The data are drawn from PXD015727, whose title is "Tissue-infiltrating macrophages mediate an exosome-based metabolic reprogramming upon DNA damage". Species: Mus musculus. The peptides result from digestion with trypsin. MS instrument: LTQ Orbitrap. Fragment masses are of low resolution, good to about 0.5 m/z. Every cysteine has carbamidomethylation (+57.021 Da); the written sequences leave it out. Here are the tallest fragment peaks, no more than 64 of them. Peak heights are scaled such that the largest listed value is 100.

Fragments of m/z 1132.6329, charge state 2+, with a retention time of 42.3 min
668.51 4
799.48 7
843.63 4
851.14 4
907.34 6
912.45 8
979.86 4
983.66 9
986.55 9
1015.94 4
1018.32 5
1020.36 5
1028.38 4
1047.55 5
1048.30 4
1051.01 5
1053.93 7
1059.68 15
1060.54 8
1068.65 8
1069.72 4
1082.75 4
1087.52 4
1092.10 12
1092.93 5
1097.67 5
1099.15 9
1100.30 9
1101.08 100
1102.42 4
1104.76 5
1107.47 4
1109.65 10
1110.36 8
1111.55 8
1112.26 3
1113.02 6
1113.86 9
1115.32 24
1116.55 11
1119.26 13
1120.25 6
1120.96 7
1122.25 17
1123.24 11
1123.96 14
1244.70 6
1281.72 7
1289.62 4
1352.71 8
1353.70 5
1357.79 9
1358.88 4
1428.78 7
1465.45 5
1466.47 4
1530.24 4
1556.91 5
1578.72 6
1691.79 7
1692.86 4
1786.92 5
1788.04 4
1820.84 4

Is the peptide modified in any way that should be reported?
Yes. Present: oxidation on M19.

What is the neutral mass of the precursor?
The calculation (m/z − 1.00728) × 2 returns 2263.251 Da.

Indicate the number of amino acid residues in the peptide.
It contains 20 residues.

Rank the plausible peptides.
GLHHKILLANFLAQTEALM[Oxidation]K - 99%

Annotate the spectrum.
y(8) 907.34, y(9) 1020.36, y(11) 1281.72, y(12) 1352.71, y(14) 1578.72, y(15) 1691.79, y(18) 2+ 1047.55, b(7) 799.48, b(8) 912.45, b(9) 983.66, b(10) 1097.67, b(11) 1244.70, b(12) 1357.79, b(13) 1428.78, b(14) 1556.91, b(16) 1786.92, b(19) 2+ 1059.68, prec-H2O 2+ 1123.96, y(12) M+1 1353.70, b(12) M+1 1358.88, y(15) M+1 1692.86, b(16) M+1 1788.04